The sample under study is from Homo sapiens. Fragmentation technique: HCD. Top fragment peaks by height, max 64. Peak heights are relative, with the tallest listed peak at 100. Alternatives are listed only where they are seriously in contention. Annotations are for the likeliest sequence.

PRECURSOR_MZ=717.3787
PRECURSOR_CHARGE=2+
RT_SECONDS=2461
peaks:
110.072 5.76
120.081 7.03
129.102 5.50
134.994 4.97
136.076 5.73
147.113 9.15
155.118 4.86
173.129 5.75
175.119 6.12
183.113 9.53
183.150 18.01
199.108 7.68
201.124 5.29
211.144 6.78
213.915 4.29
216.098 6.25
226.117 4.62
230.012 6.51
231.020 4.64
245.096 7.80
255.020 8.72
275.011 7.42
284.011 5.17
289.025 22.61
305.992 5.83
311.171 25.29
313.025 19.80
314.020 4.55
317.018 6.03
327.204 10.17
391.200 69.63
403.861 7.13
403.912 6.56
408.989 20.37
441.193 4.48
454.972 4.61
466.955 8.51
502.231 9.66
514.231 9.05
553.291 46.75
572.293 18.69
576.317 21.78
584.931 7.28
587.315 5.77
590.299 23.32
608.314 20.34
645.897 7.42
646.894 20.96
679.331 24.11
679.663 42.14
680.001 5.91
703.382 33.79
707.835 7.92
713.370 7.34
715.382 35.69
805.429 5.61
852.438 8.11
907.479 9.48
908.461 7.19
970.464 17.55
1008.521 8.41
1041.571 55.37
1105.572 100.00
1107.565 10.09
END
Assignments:
- y1, 147.113
- y3, 391.200
- y5, 590.299
- y6, 703.382
- y8, 907.479
- y9, 1008.521
- y10, 1105.572
- y10^2, 553.291
- b2, 201.124
- y1-H2O, 129.102
- y3-CH4SO, 327.204
- y4-NH3, 502.231
- y10-CH4SO, 1041.571
- y11-H2O^2, 608.314
- b2-H2O, 183.113
- b3-H2O, 311.171
- b7-H2O, 713.370
- a2, 173.129
- int(PT), 199.108
- int(SQ), 216.098
- int(QP), 226.117
- int(PM(+15.99)), 245.096
- Imm-F, 120.081
Sequence: LSQPTGFLAQPM(+15.99)K
Estimated confidence: 99%
Molecular formula: C64H104N16O19S
Calculated monoisotopic mass: 1432.7384 Da
Share of listed intensity explained: 52%
Protein's organism: Homo sapiens
Residues the ladder does not order: L1-S2, G6-F7, A9-Q10, P11-M12